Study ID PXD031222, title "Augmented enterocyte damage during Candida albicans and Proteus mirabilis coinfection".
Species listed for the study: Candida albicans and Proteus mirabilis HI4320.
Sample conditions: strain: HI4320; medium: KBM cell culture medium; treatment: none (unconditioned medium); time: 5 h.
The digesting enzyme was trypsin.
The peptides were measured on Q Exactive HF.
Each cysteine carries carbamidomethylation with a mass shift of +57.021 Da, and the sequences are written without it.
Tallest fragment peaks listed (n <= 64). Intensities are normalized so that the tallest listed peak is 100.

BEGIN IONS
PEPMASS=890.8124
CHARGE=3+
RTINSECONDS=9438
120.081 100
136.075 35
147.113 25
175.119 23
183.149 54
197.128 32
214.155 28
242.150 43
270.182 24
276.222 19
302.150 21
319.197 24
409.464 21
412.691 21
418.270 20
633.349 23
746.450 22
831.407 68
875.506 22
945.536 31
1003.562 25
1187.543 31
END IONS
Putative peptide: QLPAHTYDNFVIGVLGAGALGASVATK
Assignment confidence: 0.90
Mods: none; Formula: C121H192N32O36; Calculated mass: 2669.4177 Da; Precursor mass error: -0.9 ppm; Share of listed intensity explained: 57%; From protein: 2-hydroxyacid dehydrogenase (PMI1094, B4ETM6); Protein's organism: Proteus mirabilis; Precursor neutral mass: 2669.415 Da; Order taken from the database: Q1-L2, P3-F10, V11-G16, A17-A19, G21-S23, A25-T26
Fragment ions:
147.113 y1
319.197 y3
418.270 y4
633.349 y7
746.450 y8
945.536 y11
242.150 b2
1187.543 b10
214.155 a2
270.182 int VIG
120.081 F immonium
136.075 Y immonium